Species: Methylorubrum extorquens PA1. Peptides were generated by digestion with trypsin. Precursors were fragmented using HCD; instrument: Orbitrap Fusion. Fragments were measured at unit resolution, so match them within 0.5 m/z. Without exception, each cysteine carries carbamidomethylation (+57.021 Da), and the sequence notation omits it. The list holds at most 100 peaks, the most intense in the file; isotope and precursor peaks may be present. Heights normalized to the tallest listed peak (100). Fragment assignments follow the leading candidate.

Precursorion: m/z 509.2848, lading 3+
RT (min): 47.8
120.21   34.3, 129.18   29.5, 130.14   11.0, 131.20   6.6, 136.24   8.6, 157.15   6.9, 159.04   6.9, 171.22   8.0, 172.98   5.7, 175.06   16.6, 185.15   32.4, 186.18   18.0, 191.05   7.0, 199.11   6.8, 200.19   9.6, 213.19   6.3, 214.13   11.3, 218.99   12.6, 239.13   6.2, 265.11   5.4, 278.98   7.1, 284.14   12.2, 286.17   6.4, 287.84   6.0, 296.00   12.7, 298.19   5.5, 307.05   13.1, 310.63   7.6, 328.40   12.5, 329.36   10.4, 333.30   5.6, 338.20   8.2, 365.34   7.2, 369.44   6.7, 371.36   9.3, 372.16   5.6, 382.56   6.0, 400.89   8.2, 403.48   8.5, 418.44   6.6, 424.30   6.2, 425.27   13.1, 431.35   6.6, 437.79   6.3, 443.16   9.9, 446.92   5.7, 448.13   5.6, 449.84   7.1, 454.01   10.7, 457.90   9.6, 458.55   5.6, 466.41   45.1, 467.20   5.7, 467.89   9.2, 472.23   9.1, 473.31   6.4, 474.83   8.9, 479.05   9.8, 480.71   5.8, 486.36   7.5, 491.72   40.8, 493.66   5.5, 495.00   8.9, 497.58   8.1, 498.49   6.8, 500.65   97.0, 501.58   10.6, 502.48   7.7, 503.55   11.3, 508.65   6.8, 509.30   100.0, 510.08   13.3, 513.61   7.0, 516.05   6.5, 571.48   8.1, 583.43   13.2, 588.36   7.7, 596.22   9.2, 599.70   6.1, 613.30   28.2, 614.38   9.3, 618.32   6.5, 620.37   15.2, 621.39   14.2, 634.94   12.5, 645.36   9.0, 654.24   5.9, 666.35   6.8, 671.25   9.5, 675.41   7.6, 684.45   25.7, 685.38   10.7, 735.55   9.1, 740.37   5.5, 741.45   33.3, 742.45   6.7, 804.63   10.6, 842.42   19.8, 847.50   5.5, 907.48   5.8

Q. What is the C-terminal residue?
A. Residue: arginine (R).

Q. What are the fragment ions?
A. y1 +R (175.06), y2 +Y (338.20), y3 +Q (466.41), y4 +F (613.30), y6 +GA (741.45), y8^2 +TT (472.23), b5 (583.43), y1-H2O (157.15), a2 (214.13), y6^2 or b3 (371.36), y5 or b6 (684.45), y7 or b8 (842.42), parent-H2O^3 (503.55), imm. F (120.21), imm. Y (136.24), y4 13C (614.38), y6 13C (742.45)

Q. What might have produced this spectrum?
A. LKEIVTTGAFQYR - 0.99

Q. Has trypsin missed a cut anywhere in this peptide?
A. The chain stayed uncut after K2, which makes 1.

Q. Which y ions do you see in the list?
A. y1, y2, y3, y4, y6 and y8.